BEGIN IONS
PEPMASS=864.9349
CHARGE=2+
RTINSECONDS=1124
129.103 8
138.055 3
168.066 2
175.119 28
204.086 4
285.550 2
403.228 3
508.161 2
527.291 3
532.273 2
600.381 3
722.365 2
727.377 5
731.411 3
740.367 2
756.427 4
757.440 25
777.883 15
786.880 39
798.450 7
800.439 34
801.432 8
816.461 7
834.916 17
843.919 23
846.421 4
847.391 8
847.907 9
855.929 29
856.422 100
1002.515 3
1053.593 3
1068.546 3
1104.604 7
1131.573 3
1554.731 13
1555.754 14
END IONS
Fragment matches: y1 = 175.12, y3 = 403.23, y4 = 532.27, y8 = 1002.52, b4 = 527.29, b6 = 727.38, b9 = 1068.55, b13 = 1554.73, b13++ = 777.88, precursor-H2O++ = 855.93, precursor-NH3++ = 856.42
First choice: LRQEAENAREEVER - fairly high, 90%
Elemental formula: C69H117N25O27
Bond coverage: 6 of 13
Protein match: Trichohyalin (100123358, A0A7M7IVG6)

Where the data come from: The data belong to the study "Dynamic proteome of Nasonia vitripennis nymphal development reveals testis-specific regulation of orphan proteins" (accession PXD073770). The sample analysed here came from Nasonia vitripennis. The digestion used trypsin. Mass spectrometer: Q Exactive HF.